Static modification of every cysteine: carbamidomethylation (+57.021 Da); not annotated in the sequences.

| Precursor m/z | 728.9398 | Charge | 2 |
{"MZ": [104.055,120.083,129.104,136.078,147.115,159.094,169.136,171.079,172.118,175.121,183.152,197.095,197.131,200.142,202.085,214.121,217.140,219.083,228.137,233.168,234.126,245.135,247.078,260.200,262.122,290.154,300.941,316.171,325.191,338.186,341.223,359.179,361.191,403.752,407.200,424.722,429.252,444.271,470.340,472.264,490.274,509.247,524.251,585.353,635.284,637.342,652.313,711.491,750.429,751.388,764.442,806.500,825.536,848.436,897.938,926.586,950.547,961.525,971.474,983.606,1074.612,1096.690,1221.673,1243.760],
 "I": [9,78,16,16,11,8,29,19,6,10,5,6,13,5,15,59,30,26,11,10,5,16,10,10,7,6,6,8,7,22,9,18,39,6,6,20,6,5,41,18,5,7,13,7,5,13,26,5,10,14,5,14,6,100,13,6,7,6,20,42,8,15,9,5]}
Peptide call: VNFLGTNLQPILK [firm, 99%]
Elemental formula: C68H113N17O18; Matched intensity: 34%; Bonds covered: 9 of 12; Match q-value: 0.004; Source protein: histidine kinase (walK, A0AAW9JX07); Residues: 54-66; Precursor neutral mass: 1455.865 Da
Fragment annotation:
120.083,imm F
214.121,b2
983.606,y9
470.340,y4
361.191,b3
129.104,y1-H2O
1096.690,y10
147.115,y1
260.200,y2
926.586,y8
825.536,y7
197.095,b2-NH3
711.491,y6
1243.760,y11

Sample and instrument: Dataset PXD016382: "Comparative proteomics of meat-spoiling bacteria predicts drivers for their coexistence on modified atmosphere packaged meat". Cleaved with trypsin. Fragmentation: HCD; instrument: Q Exactive HF-X.